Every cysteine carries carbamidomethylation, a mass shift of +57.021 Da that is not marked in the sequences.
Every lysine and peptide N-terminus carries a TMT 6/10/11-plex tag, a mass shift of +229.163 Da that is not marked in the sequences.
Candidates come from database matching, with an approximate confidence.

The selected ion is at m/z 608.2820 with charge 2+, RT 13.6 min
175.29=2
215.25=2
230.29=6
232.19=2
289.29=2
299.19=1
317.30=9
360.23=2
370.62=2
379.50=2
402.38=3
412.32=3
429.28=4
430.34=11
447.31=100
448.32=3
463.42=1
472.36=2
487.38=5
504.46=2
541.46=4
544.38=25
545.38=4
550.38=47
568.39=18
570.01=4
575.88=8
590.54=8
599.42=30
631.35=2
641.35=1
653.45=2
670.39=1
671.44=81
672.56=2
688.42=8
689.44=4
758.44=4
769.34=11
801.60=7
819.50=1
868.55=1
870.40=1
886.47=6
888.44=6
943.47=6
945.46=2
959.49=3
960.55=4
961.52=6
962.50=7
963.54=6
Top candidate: SIGS[Phospho]DSQGR [80%]; SIGSDS[Phospho]QGR [15%]
Matched peaks under the best match:
mz,ion
232.19,y2
289.29,a1
317.30,b1
360.23,y3
402.38,a2
412.32,b2-H2O
429.28,y4-H2O
430.34,b2
447.31,y4
448.32,y4 isotope
487.38,b3
544.38,y5-H2O
599.42,precursor-H2O++
631.35,y6-H3PO4
671.44,b5-H3PO4
672.56,b5-H3PO4 isotope
688.42,y7-H3PO4
689.44,y7-H3PO4 isotope
758.44,b6-H3PO4
769.34,b5 or y7-NH3
801.60,y8-H3PO4
886.47,b7-H3PO4
943.47,b8-H3PO4

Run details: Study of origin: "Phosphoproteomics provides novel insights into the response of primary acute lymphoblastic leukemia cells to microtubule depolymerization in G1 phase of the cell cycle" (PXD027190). In terms of species, the sample is from Homo sapiens. Conditions of this sample: strain: ALL-5 primary acute lymphoblastic leukemia cells; material: cells (G1 phase, elutriated); health: acute lymphoblastic leukemia; medium: Iscove's Modified Dulbecco's Medium with supplements; extract: phosphopeptide enriched (TiO2 and Fe-NTA). Cleaved with trypsin. Instrument for these spectra: Orbitrap Fusion Lumos. Fragments were measured at unit resolution, so match them within 0.5 m/z.